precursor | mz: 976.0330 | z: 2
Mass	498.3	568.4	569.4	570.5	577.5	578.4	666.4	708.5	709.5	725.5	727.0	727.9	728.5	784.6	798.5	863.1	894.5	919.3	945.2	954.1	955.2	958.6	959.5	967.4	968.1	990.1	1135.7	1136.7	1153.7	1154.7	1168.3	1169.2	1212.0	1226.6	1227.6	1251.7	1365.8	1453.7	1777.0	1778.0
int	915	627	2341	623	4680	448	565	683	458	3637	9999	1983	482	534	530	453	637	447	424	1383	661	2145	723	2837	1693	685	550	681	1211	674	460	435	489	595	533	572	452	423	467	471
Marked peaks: 498.3 y4; 569.4 y5 +A; 725.5 y6 +R; 1153.7 y10; 577.5 y10²⁺; 727.0 y13²⁺ +ALD; 784.6 y14²⁺ +D; 798.5 b8; 1226.6 b12; 1453.7 b14 +RA; 1777.0 b17 +PLL; 708.5 y6-NH3; 894.5 y8-NH3; 1135.7 y10-H2O; 1136.7 y10-NH3; 568.4 y10-H2O²⁺; 1251.7 y11-NH3; 666.4 b7-NH3; 1365.8 b13-NH3; 967.4 p-H2O²⁺; 570.5 y5 13C; 1154.7 y10 13C; 1227.6 b12 13C; 1778.0 b17 13C
Peptide call: NIGVDALDELADRAPLLR (prob. 0.90)
Monoisotopic mass: 1950.0534 Da; Precursor error: -1.0 ppm; Intensity explained: 72%; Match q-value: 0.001; Observed mass: 1950.051 Da; Residues whose order the peaks leave open: N1-V4, A6-D8, E9-D12, P15-L17

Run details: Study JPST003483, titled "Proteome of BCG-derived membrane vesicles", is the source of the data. The sample comes from Mycobacterium tuberculosis variant bovis BCG. Recorded for this sample: strain: BCG; material: membrane vesicles; extract: SDS-PAGE in-gel tryptic digest. Peptides were generated by digestion with trypsin. Instrument for these spectra: LTQ Orbitrap Velos Pro. The fragment scans are low resolution (about ±0.5 m/z).